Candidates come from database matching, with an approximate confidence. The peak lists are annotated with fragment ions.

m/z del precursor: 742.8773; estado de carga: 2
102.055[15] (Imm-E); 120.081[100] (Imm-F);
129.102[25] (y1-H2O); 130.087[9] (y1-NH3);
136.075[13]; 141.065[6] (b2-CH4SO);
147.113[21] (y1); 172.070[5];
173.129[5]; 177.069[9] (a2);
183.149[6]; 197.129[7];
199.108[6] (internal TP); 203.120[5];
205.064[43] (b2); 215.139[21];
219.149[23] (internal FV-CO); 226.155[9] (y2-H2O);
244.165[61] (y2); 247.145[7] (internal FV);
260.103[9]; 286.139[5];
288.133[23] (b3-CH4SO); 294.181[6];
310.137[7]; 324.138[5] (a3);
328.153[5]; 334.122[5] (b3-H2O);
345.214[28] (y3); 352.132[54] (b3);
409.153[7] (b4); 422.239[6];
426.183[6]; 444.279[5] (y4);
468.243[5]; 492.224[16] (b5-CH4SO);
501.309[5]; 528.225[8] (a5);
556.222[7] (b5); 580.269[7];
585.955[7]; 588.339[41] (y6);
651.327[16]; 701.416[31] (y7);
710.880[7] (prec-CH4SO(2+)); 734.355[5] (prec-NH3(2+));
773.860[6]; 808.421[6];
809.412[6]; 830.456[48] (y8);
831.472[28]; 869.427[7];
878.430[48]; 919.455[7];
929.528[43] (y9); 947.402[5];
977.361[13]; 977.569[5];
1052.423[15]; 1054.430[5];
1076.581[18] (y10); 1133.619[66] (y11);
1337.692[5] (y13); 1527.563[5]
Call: M(ox)GFGFVEIGSVTPK (very high)
Modified residues: oxidation on M1 | Molecular formula: C68H105N15O20S | Monoisotopic mass: 1483.7381 Da | Cleavages seen: 12 of 13 | Source protein: Dihydroorotate dehydrogenase (quinone), mitochondrial (DHODH, Q02127) | Residues: 110-123 | Taxon: Homo sapiens | Order not fixed by the main ion series: G9-S10

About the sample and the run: The sample comes from Homo sapiens. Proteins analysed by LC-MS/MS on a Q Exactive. Sample details: method: Q Exactive, LC-MS/MS. Enzyme: trypsin. Note that fragmentation was by HCD.